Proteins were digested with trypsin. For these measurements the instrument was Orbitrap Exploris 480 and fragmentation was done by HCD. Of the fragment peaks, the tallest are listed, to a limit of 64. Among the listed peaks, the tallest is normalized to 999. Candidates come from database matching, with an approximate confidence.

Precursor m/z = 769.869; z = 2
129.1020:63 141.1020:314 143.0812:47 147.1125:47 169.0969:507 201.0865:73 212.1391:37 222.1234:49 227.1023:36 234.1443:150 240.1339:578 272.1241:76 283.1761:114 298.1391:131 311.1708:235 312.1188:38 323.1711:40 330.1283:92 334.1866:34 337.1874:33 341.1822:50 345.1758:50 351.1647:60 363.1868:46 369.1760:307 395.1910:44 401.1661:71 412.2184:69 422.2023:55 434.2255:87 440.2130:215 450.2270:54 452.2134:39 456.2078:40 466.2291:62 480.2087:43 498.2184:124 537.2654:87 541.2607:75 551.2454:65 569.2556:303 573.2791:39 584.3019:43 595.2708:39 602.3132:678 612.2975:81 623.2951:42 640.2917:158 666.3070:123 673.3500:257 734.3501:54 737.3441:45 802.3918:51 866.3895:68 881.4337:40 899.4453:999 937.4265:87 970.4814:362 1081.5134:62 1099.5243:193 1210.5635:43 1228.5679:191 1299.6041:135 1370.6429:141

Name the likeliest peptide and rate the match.
APAAEEAPEAPAAESK
Reliability: very high, 99%
Alternatives: none

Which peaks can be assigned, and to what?
mz,ion
129.1020,y1-18
141.1020,a2
143.0812,internal AA
147.1125,y1
169.0969,b2
201.0865,internal AE
212.1391,a3
222.1234,b3-18
227.1023,internal PE
234.1443,y2
240.1339,b3
272.1241,internal AAE
283.1761,a4
298.1391,internal EAP
311.1708,b4
312.1188,internal AEE-18
330.1283,internal AEE
345.1758,y3-18
363.1868,y3
369.1760,internal PAAE
395.1910,internal PEAP
401.1661,internal AAEE
412.2184,a5
422.2023,b5-18
434.2255,y4
440.2130,b5
450.2270,y9^2
456.2078,internal PAAES
466.2291,internal PEAPA
498.2184,internal PAAEE
537.2654,internal PEAPAA
541.2607,y11-18^2
551.2454,b6-18
569.2556,b6
584.3019,y6-18
602.3132,y6
612.2975,a7
640.2917,b7
673.3500,y7
734.3501,y15^2
737.3441,b8
802.3918,y8
866.3895,b9
881.4337,y9-18
899.4453,y9
937.4265,b10
970.4814,y10
1081.5134,y11-18
1099.5243,y11
1210.5635,y12-18
1228.5679,y12
1299.6041,y13
1370.6429,y14

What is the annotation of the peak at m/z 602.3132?
The m/z 602.3132 peak is y6, meaning the last 6 residues (PAAESK), charge 1+.